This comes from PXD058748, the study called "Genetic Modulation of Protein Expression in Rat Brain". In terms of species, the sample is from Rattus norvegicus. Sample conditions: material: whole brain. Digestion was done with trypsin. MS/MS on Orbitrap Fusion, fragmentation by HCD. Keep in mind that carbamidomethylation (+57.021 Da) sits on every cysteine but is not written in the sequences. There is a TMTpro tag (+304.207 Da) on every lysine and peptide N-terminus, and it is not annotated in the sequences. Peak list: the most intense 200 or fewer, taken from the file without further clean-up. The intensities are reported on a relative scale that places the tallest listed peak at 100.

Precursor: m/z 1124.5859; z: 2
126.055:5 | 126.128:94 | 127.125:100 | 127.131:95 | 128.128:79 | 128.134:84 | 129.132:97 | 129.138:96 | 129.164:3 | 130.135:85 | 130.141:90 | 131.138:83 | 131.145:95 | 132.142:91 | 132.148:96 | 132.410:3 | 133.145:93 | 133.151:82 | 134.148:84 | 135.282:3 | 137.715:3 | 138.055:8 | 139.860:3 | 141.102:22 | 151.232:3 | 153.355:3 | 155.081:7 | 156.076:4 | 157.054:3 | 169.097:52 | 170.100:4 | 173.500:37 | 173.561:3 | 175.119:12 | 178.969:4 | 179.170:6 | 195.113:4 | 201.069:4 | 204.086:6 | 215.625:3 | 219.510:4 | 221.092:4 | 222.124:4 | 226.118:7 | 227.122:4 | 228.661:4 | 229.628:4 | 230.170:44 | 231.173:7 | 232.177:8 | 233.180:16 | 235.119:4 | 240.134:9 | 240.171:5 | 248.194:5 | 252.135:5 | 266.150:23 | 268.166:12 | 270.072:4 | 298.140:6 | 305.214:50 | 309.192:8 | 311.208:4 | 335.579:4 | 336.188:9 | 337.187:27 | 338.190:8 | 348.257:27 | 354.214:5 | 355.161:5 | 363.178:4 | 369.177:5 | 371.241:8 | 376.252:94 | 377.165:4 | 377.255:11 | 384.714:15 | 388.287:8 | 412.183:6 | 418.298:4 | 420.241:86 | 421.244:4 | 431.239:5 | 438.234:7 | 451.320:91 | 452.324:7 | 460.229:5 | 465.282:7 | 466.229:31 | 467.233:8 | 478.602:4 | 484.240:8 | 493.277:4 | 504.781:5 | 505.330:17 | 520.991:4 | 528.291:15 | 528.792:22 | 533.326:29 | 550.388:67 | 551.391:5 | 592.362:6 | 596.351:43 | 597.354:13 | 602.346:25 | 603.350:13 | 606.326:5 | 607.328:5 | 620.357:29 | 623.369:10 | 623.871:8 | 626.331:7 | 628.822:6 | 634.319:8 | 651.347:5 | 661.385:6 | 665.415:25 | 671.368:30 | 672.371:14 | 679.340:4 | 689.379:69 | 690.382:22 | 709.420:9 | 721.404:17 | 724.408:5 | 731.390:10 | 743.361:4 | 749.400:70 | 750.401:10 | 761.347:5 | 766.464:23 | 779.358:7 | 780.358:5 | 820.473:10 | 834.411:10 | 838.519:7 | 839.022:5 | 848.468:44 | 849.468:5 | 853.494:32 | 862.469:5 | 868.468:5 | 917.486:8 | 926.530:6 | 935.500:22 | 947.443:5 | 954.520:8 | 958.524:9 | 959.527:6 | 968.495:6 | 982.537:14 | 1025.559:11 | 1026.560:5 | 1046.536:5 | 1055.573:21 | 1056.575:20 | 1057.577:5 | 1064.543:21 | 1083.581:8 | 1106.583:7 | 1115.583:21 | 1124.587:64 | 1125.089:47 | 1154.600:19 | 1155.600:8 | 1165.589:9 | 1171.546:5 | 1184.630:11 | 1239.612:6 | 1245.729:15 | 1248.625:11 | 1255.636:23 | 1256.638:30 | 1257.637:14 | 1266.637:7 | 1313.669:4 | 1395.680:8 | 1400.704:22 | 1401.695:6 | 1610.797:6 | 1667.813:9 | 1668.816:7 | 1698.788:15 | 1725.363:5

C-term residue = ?
K, that is, lysine.

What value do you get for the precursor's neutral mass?
The m/z less the proton mass (1.00728), all multiplied by 2, is 2247.157 Da.

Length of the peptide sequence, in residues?
15 residues long.

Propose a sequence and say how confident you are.
DLSEVSETTESTDVK (confidence 0.99)

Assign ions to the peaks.
reporter ion	126.128
reporter ion	127.125
reporter ion	127.131
reporter ion	128.128
reporter ion	128.134
reporter ion	129.132
reporter ion	129.138
reporter ion	130.135
reporter ion	130.141
reporter ion	131.138
reporter ion	131.145
reporter ion	132.142
reporter ion	132.148
reporter ion	133.145
reporter ion	133.151
reporter ion	134.148
intact tag	305.214
b1	420.241
b1 13C	421.244
y1	451.320
y1 13C	452.324
a2	505.330
b2	533.326
y2	550.388
y2 13C	551.391
a3	592.362
b3-H2O	602.346
b3-H2O 13C	603.350
b3	620.357
y3	665.415
a4	721.404
b4-H2O	731.390
b4	749.400
b4 13C	750.401
y4	766.464
a5	820.473
b5	848.468
b5 13C	849.468
y5	853.494
b6-H2O	917.486
b6	935.500
y6	982.537
b7-H2O	1046.536
b7	1064.543
y7	1083.581
prec-H2O 2+	1115.583
prec 2+	1124.587
prec 2+ 13C	1125.089
b8	1165.589
y8	1184.630
b9-H2O	1248.625
b9	1266.637
y9	1313.669
b10	1395.680
y10	1400.704
y12-H2O	1610.797
b13	1698.788

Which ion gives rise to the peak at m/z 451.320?
m/z: 451.320 | Ion: y1 | Description: the last residue (K), charge 1+

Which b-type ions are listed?
b1, b2, b3, b4, b5, b6, b7, b8, b9, b10 and b13.

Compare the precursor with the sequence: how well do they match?
The calculated value is m/z 1124.5880, and the resulting error is -1.9 ppm.

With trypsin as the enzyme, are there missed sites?
No, none.